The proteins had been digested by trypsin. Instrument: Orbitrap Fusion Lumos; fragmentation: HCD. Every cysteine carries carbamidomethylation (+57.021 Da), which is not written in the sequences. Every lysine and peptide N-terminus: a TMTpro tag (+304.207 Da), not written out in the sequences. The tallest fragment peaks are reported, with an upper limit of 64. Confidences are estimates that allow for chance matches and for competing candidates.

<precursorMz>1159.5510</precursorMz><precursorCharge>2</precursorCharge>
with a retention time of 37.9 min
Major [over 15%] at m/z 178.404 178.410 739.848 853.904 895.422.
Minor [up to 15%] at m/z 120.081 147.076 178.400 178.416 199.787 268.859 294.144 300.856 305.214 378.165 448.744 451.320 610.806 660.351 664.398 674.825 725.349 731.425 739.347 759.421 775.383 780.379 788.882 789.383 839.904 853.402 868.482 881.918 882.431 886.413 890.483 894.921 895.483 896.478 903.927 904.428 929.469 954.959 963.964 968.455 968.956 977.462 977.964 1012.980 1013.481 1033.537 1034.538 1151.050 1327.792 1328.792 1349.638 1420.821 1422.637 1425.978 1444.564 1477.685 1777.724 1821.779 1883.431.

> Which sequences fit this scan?
PEEVHHGEEEVETFAFQ - very high, 99%

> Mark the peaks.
[(147.076, "y1"), (294.144, "y2"), (660.351, "b3"), (759.421, "b4"), (896.478, "b5"), (1033.537, "b6"), (674.825, "b9^2"), (1477.685, "b10"), (739.347, "b10^2"), (788.882, "b11^2"), (853.402, "b12^2"), (903.927, "b13^2"), (977.462, "b14^2"), (1012.980, "b15^2"), (894.921, "b13-H2O^2"), (968.455, "b14-H2O^2"), (731.425, "a4"), (868.482, "a5"), (378.165, "int. ETF"), (120.081, "F immonium"), (305.214, "intact tag"), (739.848, "b10^2 M+1"), (789.383, "b11^2 M+1"), (853.904, "b12^2 M+1"), (977.964, "b14^2 M+1"), (1034.538, "b6 M+1")]

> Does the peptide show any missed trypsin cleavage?
None.

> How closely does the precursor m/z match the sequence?
The calculated m/z equals 1159.5484; accordingly, the error equals +2.2 ppm.

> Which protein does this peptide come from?
Heat shock protein HSP 90-beta (HSP90AB1, P08238), residues 2 to 18 (other genes whose proteins hold it: 1).

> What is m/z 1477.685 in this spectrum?
Identity of m/z 1477.685: b10 - the first 10 residues (PEEVHHGEEE), charge 1+.